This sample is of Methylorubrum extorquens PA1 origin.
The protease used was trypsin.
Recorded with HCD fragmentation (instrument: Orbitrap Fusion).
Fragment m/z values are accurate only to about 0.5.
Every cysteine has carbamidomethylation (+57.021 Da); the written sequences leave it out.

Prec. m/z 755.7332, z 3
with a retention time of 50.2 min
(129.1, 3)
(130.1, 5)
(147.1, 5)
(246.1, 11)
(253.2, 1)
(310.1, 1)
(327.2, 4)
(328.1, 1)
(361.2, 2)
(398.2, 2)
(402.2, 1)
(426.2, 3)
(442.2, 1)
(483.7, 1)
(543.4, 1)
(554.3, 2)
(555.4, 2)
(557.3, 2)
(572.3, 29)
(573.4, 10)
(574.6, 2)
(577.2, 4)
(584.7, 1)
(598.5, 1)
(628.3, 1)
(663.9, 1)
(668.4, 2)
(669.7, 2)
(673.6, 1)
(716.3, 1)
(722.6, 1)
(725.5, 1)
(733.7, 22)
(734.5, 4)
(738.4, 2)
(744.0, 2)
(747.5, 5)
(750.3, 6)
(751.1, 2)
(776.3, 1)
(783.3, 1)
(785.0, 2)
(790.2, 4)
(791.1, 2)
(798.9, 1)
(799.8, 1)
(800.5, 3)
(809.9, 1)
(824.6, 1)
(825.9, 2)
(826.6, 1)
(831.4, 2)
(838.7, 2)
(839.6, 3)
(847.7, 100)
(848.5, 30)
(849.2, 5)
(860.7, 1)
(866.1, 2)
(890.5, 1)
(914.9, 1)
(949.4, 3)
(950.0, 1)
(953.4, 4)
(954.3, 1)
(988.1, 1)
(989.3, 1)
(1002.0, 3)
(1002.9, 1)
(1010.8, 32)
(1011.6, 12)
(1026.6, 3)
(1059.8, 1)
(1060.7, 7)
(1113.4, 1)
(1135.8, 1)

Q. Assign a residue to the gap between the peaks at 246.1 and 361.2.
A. The difference is 115.1, which corresponds to aspartate (D), residue mass 115.0.

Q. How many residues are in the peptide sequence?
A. 20 residues long.

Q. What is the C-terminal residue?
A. That is lysine (K).

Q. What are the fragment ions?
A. 847.7 is b15++ | 1010.8 is b18++ | 572.3 is y5 | 733.7 is b13++ | 246.1 is y2 | 573.4 is y5 M+1 | 130.1 is y1-NH3 | 147.1 is y1 | 790.2 is b14++ | 129.1 is y1-H2O | 800.5 is y7 | 361.2 is y3 | 668.4 is b6 | 838.7 is b15-H2O++

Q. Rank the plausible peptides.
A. LRVPSDRLNTPTDLDPNDVK
Probability: 99%
Also possible: nothing close

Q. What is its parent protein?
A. DNA starvation/stationary phase protection protein (KEC54_27210, A0A1P8QMF8), residues 6 to 25; number of other genes with the same peptide: 1.

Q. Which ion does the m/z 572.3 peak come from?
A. The ion at m/z 572.3 is y5, corresponding to the last 5 residues (PNDVK), charge 1+.